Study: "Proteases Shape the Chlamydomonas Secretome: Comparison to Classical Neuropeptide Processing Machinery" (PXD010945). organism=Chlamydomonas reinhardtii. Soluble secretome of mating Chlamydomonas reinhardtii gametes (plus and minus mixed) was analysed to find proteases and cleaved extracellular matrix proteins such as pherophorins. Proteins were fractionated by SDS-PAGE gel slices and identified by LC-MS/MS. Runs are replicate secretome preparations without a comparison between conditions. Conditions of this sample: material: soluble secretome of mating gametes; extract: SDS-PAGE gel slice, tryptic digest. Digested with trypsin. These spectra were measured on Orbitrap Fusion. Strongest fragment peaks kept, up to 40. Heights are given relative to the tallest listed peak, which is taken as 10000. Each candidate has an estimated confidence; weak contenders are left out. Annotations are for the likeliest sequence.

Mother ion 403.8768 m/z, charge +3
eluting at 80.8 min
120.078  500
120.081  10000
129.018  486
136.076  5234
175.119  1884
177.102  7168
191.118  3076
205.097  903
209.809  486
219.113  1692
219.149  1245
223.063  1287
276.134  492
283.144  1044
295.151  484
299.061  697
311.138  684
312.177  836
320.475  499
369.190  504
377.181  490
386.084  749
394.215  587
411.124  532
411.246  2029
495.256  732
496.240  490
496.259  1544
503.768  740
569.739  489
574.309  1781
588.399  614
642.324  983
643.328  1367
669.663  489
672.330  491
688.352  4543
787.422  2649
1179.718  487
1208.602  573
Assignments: imm(F) (120.081), imm(Y) (136.076), y1 (175.119), a2 (177.102), internal FA-CO (191.118), b2 (205.097), internal FA (219.113), b3 (276.134), y2-NH3 (295.151), y2 (312.177), internal VNY (377.181), y6 2+ (394.215), y3 (411.246), y4 (574.309), y5 (688.352), y6 (787.422)
Peptide: GFAFVNYVHR - near certain
PTMs: none
Elemental formula: C58H80N16O13
Calculated mass: 1208.6091 Da
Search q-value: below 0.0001
Protein match: Eukaryotic translation initiation factor 3 subunit G (CHLRE_06g269450v5, A0A2K3DN75)
Position in protein: 243-252
Organism: Chlamydomonas reinhardtii
Measured neutral mass: 1208.609 Da
Order not shown by the fragments: G1-F2